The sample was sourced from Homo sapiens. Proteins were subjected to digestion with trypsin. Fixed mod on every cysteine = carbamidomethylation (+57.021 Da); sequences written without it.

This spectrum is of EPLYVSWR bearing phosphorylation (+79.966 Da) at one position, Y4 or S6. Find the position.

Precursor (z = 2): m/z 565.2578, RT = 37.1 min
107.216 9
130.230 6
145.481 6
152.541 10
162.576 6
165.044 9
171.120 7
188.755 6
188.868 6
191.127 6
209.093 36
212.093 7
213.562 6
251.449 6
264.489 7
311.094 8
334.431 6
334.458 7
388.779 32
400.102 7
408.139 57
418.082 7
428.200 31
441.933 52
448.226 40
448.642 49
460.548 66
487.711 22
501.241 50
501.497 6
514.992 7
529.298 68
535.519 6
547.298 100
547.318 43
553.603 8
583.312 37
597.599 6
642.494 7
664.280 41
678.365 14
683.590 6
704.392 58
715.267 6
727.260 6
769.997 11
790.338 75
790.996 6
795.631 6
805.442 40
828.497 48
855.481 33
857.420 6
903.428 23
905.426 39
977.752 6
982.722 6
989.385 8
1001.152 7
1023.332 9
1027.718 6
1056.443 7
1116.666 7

The location is Y4: EPLY(+79.97)VSWR. A fit to y3 at 448.226 and y4 at 547.298 is obtained with Y4 and not with S6.

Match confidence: confident, 99%
Peak labels:
b2-H2O 209.093
y3 448.226
y4-H2O 529.298
y4 547.298
b5-H2O 664.280
y5 790.338
y6 903.428